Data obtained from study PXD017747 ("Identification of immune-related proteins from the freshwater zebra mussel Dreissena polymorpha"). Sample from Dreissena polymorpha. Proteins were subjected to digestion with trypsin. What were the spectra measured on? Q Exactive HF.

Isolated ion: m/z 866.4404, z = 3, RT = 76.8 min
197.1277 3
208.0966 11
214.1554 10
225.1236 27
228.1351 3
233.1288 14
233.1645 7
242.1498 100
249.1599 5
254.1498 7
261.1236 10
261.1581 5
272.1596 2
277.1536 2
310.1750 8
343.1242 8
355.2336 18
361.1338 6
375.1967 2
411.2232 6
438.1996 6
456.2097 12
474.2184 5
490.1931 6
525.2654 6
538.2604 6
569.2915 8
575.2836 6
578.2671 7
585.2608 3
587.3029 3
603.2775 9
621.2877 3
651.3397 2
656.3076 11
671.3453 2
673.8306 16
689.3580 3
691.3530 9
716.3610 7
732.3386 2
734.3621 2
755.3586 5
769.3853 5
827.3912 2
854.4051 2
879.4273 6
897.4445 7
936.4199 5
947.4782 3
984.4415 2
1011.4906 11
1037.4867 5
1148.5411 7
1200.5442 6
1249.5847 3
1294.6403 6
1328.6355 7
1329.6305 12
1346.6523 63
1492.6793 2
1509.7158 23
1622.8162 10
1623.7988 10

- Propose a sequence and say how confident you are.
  {"LQLFSDGTILYPTHNQIMNTYK": "near certain, 99%"}

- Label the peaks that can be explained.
  b2 (242.15), y11 (1346.65), b2-NH3 (225.12), y12 (1509.72), b3 (355.23), y11^2 (673.83), int. YP-CO (233.13), y11-NH3 (1329.63), y8 (1011.49), y5 (656.31), int. YP (261.12), a2 (214.16), y13 (1622.82), int. PTHNQI (691.35), y2 (310.18), y9 (1148.54), int. PTHNQ (578.27), int. GTI-H2O (254.15), int. LF-CO (233.16), y7 (897.44), y11-H2O (1328.64), y3 (411.22), int. SDGT (361.13), y7-H2O (879.43), y4 (525.27), int. LF (261.16), y12^2 (755.36), y6 (769.39), int. LY-CO (249.16), y10 (1249.58), y16^2 (947.48), int. GTI (272.16), y12-NH3 (1492.68), int. LY (277.15)

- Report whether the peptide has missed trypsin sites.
  None present.

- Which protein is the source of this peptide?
  Neurotransmitter-gated ion-channel ligand-binding domain-containing protein (DPMN_084152, A0A9D3YCL8), residues 127 to 148.